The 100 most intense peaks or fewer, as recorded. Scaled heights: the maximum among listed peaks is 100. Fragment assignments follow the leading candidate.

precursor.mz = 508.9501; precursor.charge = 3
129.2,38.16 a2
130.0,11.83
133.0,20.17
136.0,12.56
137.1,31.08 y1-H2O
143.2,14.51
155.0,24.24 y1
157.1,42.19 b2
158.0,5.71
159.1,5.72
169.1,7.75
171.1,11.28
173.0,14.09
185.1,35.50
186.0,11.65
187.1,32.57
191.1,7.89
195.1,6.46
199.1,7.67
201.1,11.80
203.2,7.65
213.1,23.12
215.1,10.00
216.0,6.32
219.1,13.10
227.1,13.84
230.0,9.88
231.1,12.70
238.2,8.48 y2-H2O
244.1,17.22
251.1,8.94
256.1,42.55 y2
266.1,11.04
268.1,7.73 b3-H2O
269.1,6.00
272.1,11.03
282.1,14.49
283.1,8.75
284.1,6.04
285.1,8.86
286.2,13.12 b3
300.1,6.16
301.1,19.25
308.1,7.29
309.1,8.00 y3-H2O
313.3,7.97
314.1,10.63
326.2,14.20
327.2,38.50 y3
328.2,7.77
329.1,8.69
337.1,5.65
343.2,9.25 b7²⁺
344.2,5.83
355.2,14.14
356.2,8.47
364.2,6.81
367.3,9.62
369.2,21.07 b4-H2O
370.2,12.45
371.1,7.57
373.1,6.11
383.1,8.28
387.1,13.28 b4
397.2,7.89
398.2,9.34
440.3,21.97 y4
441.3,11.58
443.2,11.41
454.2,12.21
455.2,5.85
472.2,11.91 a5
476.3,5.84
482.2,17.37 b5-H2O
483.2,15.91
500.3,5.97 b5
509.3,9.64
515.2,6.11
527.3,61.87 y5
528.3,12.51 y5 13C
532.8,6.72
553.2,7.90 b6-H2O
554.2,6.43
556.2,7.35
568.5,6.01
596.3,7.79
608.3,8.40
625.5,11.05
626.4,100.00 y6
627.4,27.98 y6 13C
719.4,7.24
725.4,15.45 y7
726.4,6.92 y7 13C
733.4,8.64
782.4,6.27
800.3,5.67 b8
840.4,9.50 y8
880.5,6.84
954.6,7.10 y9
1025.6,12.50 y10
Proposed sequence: GVETIANDVVSLATK[Label:13C(6)15N(2)]
Match probability: 99%
PTMs: a heavy SILAC label on K15
Calculated monoisotopic mass: 1523.8286 Da
Precursor mass error: -0.1 ppm
Share of listed intensity explained: 45%
From protein: Dihydrolipoyllysine-residue acetyltransferase component of pyruvate dehydrogenase complex, mitochondrial (DLAT, P10515)
Location: 533-547
Species: Homo sapiens
Precursor neutral mass: 1523.828 Da
Residues the ladder does not order: G1-V2

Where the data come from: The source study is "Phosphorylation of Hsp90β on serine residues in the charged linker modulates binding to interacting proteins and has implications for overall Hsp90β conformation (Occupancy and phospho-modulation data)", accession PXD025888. Species: Homo sapiens. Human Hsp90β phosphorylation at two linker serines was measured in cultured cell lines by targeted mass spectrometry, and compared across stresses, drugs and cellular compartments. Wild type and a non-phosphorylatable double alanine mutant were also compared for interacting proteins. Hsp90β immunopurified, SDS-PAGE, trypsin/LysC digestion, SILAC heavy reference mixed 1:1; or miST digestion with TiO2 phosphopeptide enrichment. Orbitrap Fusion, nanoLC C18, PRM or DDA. Run on Orbitrap Fusion. Fragment tolerance: 0.5 m/z.